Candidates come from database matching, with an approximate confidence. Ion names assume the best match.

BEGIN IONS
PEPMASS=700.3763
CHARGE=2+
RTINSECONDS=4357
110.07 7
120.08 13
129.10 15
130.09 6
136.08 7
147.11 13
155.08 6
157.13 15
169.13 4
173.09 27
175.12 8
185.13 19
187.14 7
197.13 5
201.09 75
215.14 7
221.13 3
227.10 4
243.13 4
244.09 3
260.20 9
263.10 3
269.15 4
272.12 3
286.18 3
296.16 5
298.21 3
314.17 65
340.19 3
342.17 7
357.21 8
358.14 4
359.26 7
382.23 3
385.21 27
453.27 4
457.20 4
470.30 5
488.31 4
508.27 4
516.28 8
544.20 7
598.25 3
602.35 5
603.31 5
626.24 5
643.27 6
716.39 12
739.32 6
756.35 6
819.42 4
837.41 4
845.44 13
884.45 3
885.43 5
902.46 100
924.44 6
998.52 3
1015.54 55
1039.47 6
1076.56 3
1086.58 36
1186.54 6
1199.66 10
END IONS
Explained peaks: y1 +K = 147.11 | y2 +L = 260.20 | y3 +V = 359.26 | y4 +E = 488.31 | y5 +N = 602.35 | y6 +N = 716.39 | y7 +E = 845.44 | y8 +G = 902.46 | y9 +L = 1015.54 | y9^2+ = 508.27 | y10 +A = 1086.58 | y11 +L = 1199.66 | b2 +AE = 201.09 | b3 +L = 314.17 | b4 +A = 385.21 | y1-H2O = 129.10 | y1-NH3 = 130.09 | y4-H2O = 470.30 | y8-H2O = 884.45 | y8-NH3 = 885.43 | y9-NH3 = 998.52 | b3-H2O = 296.16 | a2 = 173.09 | a3 = 286.18 | a4 = 357.21 | internal LA-CO = 157.13 | internal LA = 185.13 | internal EL-CO = 215.14 | internal EL = 243.13 | internal EN = 244.09 | internal LAL = 298.21 | internal ENN = 358.14 | internal NNEV = 457.20
Candidate: AELALGENNEVLK
Est. probability: 99%
Chemical formula: C60H102N16O22
Monoisotopic mass: 1398.7355 Da
Backbone bonds with an ion: 11 of 12
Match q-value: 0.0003
Termini: one end was not made by the enzyme
Stretches of unproven order: A1-E2

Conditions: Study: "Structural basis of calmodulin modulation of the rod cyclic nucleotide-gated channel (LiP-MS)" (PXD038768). Organism of origin: Bos taurus. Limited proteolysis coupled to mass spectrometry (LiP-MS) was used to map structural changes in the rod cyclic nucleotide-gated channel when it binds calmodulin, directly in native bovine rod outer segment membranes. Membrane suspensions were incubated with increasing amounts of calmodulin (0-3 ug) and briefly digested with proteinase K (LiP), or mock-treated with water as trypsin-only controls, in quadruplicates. Recorded for this sample: material: rod outer segment membranes. Cleavage enzyme: trypsin. Acquisition details: instrument Orbitrap Exploris 480, fragmentation HCD.